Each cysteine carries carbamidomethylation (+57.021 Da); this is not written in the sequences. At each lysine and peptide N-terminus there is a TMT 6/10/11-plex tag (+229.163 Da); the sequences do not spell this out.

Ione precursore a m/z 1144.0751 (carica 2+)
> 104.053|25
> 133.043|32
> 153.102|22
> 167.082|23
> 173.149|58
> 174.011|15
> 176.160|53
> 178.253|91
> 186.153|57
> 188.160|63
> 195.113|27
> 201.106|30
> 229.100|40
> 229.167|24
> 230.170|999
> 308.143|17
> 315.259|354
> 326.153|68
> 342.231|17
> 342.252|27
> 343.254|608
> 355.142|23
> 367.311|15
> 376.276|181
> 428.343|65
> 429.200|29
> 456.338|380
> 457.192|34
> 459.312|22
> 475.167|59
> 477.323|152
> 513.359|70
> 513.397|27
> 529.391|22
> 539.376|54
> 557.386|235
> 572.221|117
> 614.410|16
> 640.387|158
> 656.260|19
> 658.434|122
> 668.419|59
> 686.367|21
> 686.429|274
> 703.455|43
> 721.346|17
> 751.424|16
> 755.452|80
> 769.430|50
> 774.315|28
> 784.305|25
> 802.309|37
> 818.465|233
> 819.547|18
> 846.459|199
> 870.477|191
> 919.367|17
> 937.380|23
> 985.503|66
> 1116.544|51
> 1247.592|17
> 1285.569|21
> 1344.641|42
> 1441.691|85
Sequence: LLTECPPMMDTEYTK
Conf.: near certain
Alternatives: none in contention
PTMs: only the fixed ones
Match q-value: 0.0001
Source protein: Exportin-2 (CSE1L, P55060)
Location: 849-863
Protein's organism: Homo sapiens
Order taken from the database: none
Peak assignments: {"immonium M": 104.053, "immonium C(cam)": 133.043, "internal-PP": 195.113, "internal-PM-CO": 201.106, "internal-PM": 229.100, "whole tag": 230.170, "a1": 315.259, "internal-PPM": 326.153, "b1": 343.254, "internal-CPP": 355.142, "y1": 376.276, "a2": 428.343, "b2": 456.338, "internal-PPMM": 457.192, "y2-H2O": 459.312, "internal-PMMD": 475.167, "y2": 477.323, "a3": 529.391, "b3-H2O": 539.376, "b3": 557.386, "internal-PPMMD": 572.221, "y3": 640.387, "a4": 658.434, "b4-H2O": 668.419, "b4": 686.429, "y10^2+": 721.346, "y4-H2O": 751.424, "y4": 769.430, "a5": 818.465, "b5": 846.459, "y5": 870.477, "y6": 985.503, "y7": 1116.544, "y8": 1247.592, "y9": 1344.641, "y10": 1441.691}

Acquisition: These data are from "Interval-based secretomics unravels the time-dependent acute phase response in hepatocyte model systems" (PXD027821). The origin of the sample is Homo sapiens. Experimental condition: material: secretome (cell culture supernatant). Enzyme used for proteolysis: trypsin. Acquired on Q Exactive.